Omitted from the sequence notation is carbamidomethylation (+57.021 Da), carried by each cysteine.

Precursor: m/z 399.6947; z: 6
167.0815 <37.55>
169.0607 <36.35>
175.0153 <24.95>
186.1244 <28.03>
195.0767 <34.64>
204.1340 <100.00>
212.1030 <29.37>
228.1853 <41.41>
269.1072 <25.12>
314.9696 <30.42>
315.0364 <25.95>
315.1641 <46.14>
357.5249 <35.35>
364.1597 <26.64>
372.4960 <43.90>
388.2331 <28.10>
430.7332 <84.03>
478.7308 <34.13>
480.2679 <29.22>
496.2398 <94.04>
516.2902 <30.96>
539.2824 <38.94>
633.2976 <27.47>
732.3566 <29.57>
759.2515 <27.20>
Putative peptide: EGPNGGMHPNKADEVKVHYEGK (probable)
Elemental formula: C102H157N31O34S
Precursor mass error: +0.6 ppm
Share of listed intensity explained: 51%
Bond coverage: 5 of 21
Protein: Peptidyl-prolyl cis-trans isomerase (CCNA_03751, A0A0H3CFU0)
Position in protein: 65-86
Order not shown by the fragments: E1-E14, K16-V17, Y19-E20, G21-K22
Marked peaks: {"169.0607": "b2-H2O+", "186.1244": "y2-H2O+", "204.1340": "y2+", "212.1030": "int(PN)", "269.1072": "int(MH)", "315.1641": "y3-H2O+", "430.7332": "y7++", "480.2679": "y8++", "496.2398": "y4+", "633.2976": "y5+"}

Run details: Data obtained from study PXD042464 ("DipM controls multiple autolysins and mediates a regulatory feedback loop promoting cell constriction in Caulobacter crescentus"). Taxon: Caulobacter vibrioides. Experimental condition: strain: NA1000 derivative; material: cells; extract: anti-FLAG co-immunoprecipitation after formaldehyde crosslinking. Protein digestion was performed with trypsin. Peptides were fragmented with HCD and the spectra were recorded on Q Exactive Plus.